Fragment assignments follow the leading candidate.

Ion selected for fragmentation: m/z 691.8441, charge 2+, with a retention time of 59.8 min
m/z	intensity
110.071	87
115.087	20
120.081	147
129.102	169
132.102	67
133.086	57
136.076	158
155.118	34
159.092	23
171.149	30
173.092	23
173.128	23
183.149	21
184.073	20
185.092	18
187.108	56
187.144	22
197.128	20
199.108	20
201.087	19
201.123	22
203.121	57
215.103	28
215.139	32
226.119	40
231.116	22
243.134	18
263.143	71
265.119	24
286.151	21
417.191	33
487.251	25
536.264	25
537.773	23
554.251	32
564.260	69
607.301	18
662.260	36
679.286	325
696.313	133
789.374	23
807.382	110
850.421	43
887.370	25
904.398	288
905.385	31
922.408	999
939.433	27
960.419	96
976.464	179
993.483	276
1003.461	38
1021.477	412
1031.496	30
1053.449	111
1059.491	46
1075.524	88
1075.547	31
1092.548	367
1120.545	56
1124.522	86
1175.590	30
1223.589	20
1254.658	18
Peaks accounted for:
y1 132.102
y2 263.143
b2 286.151
b3 417.191
b4 564.260
b5 679.286
b6 807.382
b7 922.408
b8 1021.477
b9 1120.545
b5-NH3 662.260
b6-H2O 789.374
b7-H2O 904.398
b7-NH3 905.385
b8-H2O 1003.461
a4 536.264
a8 993.483
a9 1092.548
internal DV-CO 187.108
internal VM-CO 203.121
internal DV 215.103
internal VM 231.116
immonium F 120.081
Putative peptide: REMFDKDVVML (confidence 99%)
Modifications: none | Calculated mass: 1381.6734 Da | Matched intensity: 64% | Taxon: Homo sapiens | Measured neutral mass: 1381.674 Da | Stretches of unproven order: R1-E2

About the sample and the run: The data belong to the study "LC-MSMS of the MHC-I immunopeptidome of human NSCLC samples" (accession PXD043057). Origin (species): Homo sapiens. Protease: none. Source instrument: orbitrap.